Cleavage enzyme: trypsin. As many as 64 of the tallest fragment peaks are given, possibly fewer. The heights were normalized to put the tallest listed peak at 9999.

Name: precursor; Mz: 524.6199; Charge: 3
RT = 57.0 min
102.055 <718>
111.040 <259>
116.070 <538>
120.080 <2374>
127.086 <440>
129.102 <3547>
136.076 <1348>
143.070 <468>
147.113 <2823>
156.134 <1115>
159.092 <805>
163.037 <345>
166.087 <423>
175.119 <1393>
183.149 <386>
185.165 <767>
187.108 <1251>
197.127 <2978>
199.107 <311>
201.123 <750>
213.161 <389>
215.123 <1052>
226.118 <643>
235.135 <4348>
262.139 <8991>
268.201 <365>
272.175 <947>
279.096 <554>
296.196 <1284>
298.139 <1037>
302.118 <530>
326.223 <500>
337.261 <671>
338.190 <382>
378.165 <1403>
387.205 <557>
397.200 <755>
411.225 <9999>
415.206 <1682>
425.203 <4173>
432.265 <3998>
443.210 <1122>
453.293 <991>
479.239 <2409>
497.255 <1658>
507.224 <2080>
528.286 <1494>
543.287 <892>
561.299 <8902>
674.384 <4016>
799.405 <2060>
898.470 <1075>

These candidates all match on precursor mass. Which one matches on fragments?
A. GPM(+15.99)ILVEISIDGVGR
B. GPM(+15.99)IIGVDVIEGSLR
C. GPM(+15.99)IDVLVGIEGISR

Candidate B. Matched b and y ion counts: 4 for A, 9 for B and 7 for C.

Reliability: almost certain, 99%
Annotated peaks:
mz,ion
102.055,imm E
127.086,a2
175.119,y1
302.118,b3
387.205,a4
415.206,b4
432.265,y4
528.286,b5
543.287,y5-H2O
561.299,y5
674.384,y6
799.405,b8
898.470,b9